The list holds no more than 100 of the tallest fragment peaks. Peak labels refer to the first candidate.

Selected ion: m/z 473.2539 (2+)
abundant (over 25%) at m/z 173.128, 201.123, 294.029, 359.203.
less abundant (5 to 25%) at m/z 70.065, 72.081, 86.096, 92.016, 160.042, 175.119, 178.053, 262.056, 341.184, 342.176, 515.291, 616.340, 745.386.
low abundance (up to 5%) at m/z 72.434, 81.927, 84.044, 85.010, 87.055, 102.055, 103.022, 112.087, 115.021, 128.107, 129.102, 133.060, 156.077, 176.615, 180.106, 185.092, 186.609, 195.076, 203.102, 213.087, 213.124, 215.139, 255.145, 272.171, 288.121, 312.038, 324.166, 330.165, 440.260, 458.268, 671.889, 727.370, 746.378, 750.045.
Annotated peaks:
ion	m/z
y1 +R	175.119
y3 +PS	359.203
y4 +V	458.268
y5 +G	515.291
y6 +T	616.340
y7 +E	745.386
b2 +SL	201.123
b3 +E	330.165
y3-NH3	342.176
y4-H2O	440.260
y7-H2O	727.370
a2	173.128
PS internal	185.092
ETG internal	288.121
GVPS internal	341.184
imm(P)	70.065
imm(V)	72.081
imm(E-H2O)	84.044
imm(L/I)	86.096
imm(E)	102.055
imm(R-NH3)	112.087
Proposed sequence: SLETGVPSR
ID confidence: secure
PTMs: none
Calculated monoisotopic mass: 944.4927 Da
Mass error: +0.6 ppm
Intensity explained: 67%
Bond coverage: 6 of 8
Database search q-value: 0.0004
Precursor neutral mass: 944.493 Da
Specificity: one end was not made by the enzyme
Order not fixed by the main ion series: S1-L2, P7-S8

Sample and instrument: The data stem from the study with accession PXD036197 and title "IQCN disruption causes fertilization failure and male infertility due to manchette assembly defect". In terms of species, the sample is from Mus musculus. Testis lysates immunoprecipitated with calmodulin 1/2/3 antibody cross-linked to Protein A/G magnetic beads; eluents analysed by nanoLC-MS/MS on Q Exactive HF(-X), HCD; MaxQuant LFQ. The sample: strain: C57BL/6J; material: testis; time: 8 weeks of age; extract: calmodulin immunoprecipitation eluate. Proteins were proteolysed with trypsin. Measurements were performed with Q Exactive HF as the instrument. The software merged each recognised isotope cluster into one peak at charge 1.